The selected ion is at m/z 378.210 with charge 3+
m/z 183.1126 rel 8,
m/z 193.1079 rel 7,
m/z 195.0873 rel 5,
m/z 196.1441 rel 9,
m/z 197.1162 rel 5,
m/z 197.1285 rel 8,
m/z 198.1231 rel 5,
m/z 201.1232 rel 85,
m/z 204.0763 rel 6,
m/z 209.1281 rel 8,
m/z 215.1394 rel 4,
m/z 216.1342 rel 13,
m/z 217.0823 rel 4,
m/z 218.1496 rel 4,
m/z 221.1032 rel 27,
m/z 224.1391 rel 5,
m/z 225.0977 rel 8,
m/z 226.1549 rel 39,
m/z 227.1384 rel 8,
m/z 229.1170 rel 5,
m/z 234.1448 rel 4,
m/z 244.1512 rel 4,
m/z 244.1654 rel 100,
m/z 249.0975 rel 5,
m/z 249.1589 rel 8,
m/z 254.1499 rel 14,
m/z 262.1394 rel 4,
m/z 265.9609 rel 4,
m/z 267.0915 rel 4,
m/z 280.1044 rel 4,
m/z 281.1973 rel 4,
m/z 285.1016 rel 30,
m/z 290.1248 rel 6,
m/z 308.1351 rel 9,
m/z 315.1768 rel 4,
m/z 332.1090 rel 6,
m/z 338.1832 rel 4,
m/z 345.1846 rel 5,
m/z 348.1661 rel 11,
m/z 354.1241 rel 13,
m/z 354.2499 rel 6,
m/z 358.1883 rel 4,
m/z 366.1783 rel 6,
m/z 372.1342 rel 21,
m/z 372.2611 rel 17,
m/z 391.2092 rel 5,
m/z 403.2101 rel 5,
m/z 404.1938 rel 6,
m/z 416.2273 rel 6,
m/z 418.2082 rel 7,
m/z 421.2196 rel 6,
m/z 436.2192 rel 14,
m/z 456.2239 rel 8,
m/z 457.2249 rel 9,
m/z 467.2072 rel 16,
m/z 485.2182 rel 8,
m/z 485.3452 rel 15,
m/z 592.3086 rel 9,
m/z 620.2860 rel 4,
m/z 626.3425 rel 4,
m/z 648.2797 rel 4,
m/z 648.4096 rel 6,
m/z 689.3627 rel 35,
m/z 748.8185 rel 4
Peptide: M[Oxidation]HSLYLKPK - 99%
Modifications: oxidation on M1
Chemical formula: C52H85N13O13S
Monoisotopic mass: 1131.6111 Da
Intensity explained: 47%
From protein: Uncharacterized protein (CT1213, Q8KD42)
Protein's organism: Chlorobaculum tepidum
Neutral mass: 1131.608 Da
Peak labels:
244.1654	y2
372.2611	y3
485.3452	y4
648.4096	y5
285.1016	b2
372.1342	b3
485.2182	b4
648.2797	b5
226.1549	y2-18
227.1384	y2-17
354.2499	y3-18
221.1032	b2-64
267.0915	b2-18
308.1351	b3-64
354.1241	b3-18
421.2196	b4-64
467.2072	b4-18
457.2249	a4
620.2860	a5
338.1832	internal-HSL

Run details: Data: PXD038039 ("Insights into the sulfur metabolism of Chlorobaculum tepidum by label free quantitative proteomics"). The origin of the sample is Chlorobaculum tepidum TLS. Conditions of this sample: material: whole cell lysate; time: 20 hours post incubation. For digestion, trypsin was used. Fragmented using HCD.